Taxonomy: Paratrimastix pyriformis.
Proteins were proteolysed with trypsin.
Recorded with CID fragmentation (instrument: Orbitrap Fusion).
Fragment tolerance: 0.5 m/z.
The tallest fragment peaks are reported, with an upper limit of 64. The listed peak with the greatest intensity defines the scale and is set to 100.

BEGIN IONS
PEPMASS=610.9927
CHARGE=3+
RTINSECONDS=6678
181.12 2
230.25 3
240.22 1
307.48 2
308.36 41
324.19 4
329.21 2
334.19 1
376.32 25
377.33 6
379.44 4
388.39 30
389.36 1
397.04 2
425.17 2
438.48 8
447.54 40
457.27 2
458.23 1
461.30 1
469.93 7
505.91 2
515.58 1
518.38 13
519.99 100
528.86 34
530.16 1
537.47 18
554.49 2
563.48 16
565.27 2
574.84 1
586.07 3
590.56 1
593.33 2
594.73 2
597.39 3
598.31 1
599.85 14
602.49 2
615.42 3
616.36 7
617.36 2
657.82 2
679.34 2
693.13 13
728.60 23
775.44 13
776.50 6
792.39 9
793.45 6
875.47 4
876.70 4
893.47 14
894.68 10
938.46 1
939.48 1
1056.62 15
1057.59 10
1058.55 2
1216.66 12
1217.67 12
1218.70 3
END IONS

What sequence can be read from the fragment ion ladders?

In neutral form, the 3+ precursor at m/z 610.9927 has a mass of 1829.956 Da.

The y-ion series, read from the C-terminus, with a start of 19.018 (water plus a proton):
y1 376.32: +357.30 = K(+229.16)
y3 518.38: +142.06 = possibly A + A
y4 615.42: +97.04 = P
y5 775.44: +160.02 = C(+57.02)
Last y ion to whole peptide (MH+): 1055.52 = a stretch of undetermined residues

The b ladder begins at 1.007 (a proton) and is read from the N-terminus:
b? 679.34: +678.33 = a stretch of undetermined residues
b? 792.39: +113.05 = L/I
b? 893.47: +101.08 = T
b? 1056.62: +163.15 = Y
b? 1216.66: +160.04 = C(+57.02)

These singly charged ions give only part of the sequence: [678.33 Da]LTYC[Carbamidomethyl]P[142.06 Da]K[TMT6plex]. L = Leu or Ile.

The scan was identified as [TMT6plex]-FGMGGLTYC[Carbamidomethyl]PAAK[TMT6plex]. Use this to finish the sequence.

Gap 678.33 -> [TMT6plex]-FGMGG (678.336)
Gap 142.06 -> AA (142.074)
Total: 1829.957 Da calculated, 1829.956 Da from the precursor.

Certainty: firm, 99%
Peak identities: 308.36 = y4^2 | 376.32 = y1 | 438.48 = b7-18^2 | 447.54 = b7^2 or y2 | 469.93 = y6^2 | 518.38 = y3 | 519.99 = b8-18^2 | 528.86 = b8^2 | 537.47 = a3 | 597.39 = y4-18 | 598.31 = y4-18 iso1 | 599.85 = b9-18^2 | 615.42 = y4 | 679.34 = b5 | 693.13 = b11^2 | 728.60 = b12^2 | 775.44 = y5 | 776.50 = y5 iso1 | 792.39 = b6 | 875.47 = b7-18 | 893.47 = b7 | 1056.62 = b8 | 1057.59 = b8 iso1 | 1216.66 = b9